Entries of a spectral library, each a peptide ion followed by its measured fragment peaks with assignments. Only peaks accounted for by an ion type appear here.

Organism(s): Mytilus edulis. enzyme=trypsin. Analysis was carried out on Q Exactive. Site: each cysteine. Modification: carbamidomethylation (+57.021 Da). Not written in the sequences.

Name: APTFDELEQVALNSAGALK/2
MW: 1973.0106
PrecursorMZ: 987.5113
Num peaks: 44
141.101 19 a2
147.112 10 y1
169.096 24 b2
171.113 6 internal-VA
199.107 7 internal-PT
215.138 8 internal-EL-CO
228.133 10 internal-QV
243.133 7 internal-EL
245.075 8 internal-DE
252.133 18 b3-H2O
260.196 16 y2
270.143 19 b3
328.164 9 internal-PTF-H2O
346.177 6 internal-PTF
364.151 7 internal-TFD
388.253 34 y4
389.214 8 a4
392.143 6 internal-FDE
417.215 6 b4
459.289 17 y5
461.201 43 internal-PTFD
532.240 26 b5
546.326 29 y6
590.245 23 internal-PTFDE
643.271 8 b6-H2O
660.366 64 y7
661.275 16 b6
703.325 8 internal-PTFDEL
773.452 45 y8
844.486 100 y9
903.401 16 b8
943.554 53 y10
1031.475 20 b9
1054.588 28 y11-NH3
1071.623 37 y11
1130.523 9 b10
1182.627 7 y12-H2O
1183.617 10 y12-NH3
1200.658 81 y12
1313.741 39 y13
1442.770 28 y14
1557.841 35 y15
1704.872 19 y16
1805.937 18 y17
Posterior probability: 0.99

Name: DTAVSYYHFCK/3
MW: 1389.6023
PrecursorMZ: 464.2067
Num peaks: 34
110.071 28 Imm-H
120.080 17 Imm-F
129.102 33 y1-H2O
130.086 12 y1-NH3
136.075 100 Imm-Y
143.117 44 internal-AV-CO
147.112 13 y1
159.112 5 internal-VS-CO
171.112 14 internal-AV
187.107 5 internal-VS
189.086 42 a2
199.070 34 b2-H2O
217.081 13 b2
223.107 27 internal-SY-CO
233.092 7 internal-SY-H2O
240.133 4 internal-AVS-H2O
251.101 16 internal-SY
257.138 5 internal-HF-CO
258.142 5 internal-AVS
270.107 11 b3-H2O
285.133 8 internal-HF
301.128 8 internal-YH
307.141 16 y2
308.104 5 internal-FC
377.671 6 y5++
448.194 10 internal-YHF
454.210 25 y3
459.201 6 y6++
502.716 16 y7++
551.223 11 internal-SYYH
591.269 26 y4
754.330 23 y5
917.391 10 y6
1004.425 33 y7
Posterior probability: 0.99